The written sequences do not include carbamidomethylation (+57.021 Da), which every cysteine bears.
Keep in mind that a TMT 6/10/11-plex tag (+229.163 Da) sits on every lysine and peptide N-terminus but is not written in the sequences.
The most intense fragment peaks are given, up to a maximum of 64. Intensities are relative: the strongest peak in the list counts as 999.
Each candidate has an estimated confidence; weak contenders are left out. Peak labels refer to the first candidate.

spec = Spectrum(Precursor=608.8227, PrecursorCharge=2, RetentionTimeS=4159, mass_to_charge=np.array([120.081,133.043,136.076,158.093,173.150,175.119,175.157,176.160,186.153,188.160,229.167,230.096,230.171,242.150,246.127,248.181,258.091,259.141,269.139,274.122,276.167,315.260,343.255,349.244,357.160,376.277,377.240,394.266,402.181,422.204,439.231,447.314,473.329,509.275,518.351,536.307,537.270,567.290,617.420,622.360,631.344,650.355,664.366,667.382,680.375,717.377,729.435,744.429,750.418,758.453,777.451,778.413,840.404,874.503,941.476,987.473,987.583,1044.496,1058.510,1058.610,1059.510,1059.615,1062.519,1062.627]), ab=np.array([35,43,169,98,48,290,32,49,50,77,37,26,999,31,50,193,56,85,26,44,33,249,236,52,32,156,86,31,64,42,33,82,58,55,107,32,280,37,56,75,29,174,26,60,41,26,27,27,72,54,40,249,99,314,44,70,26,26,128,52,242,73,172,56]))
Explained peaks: {"175.119": "y1", "276.167": "y2", "439.231": "y3", "567.290": "y4", "680.375": "y5", "840.404": "y6", "377.240": "b1", "537.270": "b2", "650.355": "b3", "778.413": "b4", "941.476": "b5", "158.093": "y1-17", "259.141": "y2-17", "422.204": "y3-17", "349.244": "a1", "509.275": "a2", "622.360": "a3", "750.418": "a4", "402.181": "internal-CLQ", "120.081": "imm. F", "133.043": "imm. C(cam)", "136.076": "imm. Y", "230.171": "intact tag"}
Possible peptides:
- FCLQYTR, probability 0.99
PTMs: only the fixed ones
Chemical formula: C52[13C]4H86N13[15N]O14S
Monoisotopic mass: 1215.6273 Da
Share of listed intensity explained: 50%
Cleavages seen: 6 of 6
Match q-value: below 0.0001
Protein match: Eukaryotic translation initiation factor 3 subunit A (Eif3a, P23116)
Species: Mus musculus
Observed mass: 1215.631 Da
Further peaks fit a co-eluting peptide: LPCVAAK, 2+, precursor 608.88. Ions: y1 376.277, y2 447.314, y3 518.351, y4 617.420, y5 777.451, y6 874.503

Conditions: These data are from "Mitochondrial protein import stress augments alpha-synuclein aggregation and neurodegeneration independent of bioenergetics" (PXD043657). The origin of the sample is Mus musculus. The enzyme used for digestion was trypsin. The data come from Orbitrap Fusion Lumos.